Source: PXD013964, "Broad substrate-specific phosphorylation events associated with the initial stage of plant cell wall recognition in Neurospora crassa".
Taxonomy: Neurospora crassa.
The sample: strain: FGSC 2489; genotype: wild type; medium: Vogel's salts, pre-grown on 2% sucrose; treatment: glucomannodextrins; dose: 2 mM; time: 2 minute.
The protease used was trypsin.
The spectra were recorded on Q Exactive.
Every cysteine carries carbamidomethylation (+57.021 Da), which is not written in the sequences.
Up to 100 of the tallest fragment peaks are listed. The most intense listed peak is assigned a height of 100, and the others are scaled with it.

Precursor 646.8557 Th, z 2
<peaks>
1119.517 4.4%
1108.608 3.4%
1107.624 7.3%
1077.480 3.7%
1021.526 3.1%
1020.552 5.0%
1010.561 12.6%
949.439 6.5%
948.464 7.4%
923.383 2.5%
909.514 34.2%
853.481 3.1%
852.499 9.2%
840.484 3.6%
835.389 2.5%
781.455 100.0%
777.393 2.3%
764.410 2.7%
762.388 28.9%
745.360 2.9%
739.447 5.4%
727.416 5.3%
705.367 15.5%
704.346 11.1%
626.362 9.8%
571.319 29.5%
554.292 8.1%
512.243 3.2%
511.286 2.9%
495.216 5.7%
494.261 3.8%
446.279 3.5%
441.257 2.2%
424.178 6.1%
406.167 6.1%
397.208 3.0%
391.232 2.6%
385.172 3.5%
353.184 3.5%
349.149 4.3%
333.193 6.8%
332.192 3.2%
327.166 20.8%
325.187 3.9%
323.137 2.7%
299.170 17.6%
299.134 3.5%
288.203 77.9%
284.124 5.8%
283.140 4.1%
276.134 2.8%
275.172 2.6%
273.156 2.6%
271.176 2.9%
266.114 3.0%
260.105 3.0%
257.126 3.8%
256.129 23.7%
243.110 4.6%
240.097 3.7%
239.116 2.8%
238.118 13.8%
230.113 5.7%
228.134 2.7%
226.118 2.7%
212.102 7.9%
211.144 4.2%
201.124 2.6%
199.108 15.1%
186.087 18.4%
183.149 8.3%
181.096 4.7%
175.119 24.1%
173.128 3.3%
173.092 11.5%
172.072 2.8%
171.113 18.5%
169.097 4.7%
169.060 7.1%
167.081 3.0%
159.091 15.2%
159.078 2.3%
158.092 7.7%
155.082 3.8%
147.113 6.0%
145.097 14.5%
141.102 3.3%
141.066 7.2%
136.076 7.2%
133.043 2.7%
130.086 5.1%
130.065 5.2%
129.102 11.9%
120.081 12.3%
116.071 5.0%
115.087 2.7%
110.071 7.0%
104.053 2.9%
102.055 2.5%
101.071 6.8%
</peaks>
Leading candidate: ANPTGAPIPADLR
Probability: 0.90
Mods: none; Chemical formula: C56H93N17O18; Share of listed intensity explained: 59%; Bond coverage: 8 of 12; Protein match: Aminopeptidase (NCU02319, Q7S416); Protein positions: 867-879; Measured neutral mass: 1291.697 Da; Stretches of unproven order: A1-N2, P7-I8, P9-D11
Ion assignments: 141.066 (internal TG-H2O); 141.102 (internal AP-CO); 158.092 (a2); 159.078 (internal TG); 169.060 (b2-NH3); 169.097 (internal AP); 171.113 (internal PT-CO); 175.119 (y1); 181.096 (internal PT-H2O); 183.149 (internal PI-CO); 186.087 (b2); 199.108 (internal PT); 211.144 (internal PI); 212.102 (internal NP); 226.118 (internal GAP); 230.113 (internal TGA); 238.118 (internal PTG-H2O); 256.129 (internal PTG); 266.114 (b3-NH3); 271.176 (y2-NH3); 283.140 (b3); 284.124 (internal PAD); 288.203 (y2); 327.166 (internal PTGA); 391.232 (y7(2+)); 397.208 (internal IPAD); 424.178 (b5-NH3); 494.261 (internal PIPAD); 495.216 (b6-NH3); 512.243 (b6); 554.292 (y5-NH3); 571.319 (y5); 781.455 (y7); 852.499 (y8); 909.514 (y9); 1010.561 (y10); 1107.624 (y11)